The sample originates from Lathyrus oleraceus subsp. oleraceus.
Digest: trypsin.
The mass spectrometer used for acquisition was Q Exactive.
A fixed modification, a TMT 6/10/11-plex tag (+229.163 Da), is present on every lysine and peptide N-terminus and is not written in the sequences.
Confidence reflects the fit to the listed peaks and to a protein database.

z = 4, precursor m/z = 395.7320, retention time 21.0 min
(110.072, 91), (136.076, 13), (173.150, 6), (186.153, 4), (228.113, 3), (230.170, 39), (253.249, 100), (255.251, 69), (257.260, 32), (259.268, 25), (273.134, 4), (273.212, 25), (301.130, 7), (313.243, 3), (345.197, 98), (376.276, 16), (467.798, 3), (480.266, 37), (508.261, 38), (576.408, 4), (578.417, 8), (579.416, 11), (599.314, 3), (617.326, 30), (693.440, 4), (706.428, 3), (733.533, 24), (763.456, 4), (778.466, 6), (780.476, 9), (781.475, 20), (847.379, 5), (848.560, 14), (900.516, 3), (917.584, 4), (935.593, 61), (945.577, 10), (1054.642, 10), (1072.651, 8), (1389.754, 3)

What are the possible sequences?
DYHSDKK (99%)

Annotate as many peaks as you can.
ion	m/z
imm(H)	110.072
imm(Y)	136.076
cleaved tag	230.170
internal YH-CO	273.134
internal YH	301.130
b1	345.197
y1	376.276
a2	480.266
b2	508.261
a3	617.326
y2	733.533
b5	847.379
y3	848.560
y4-H2O	917.584
y4	935.593
y5-H2O	1054.642
y5	1072.651

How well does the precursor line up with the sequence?
Calc. m/z 395.7316, error +0.9 ppm.

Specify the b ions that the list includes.
b1, b2 and b5.

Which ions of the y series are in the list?
y1, y2, y3, y4 and y5.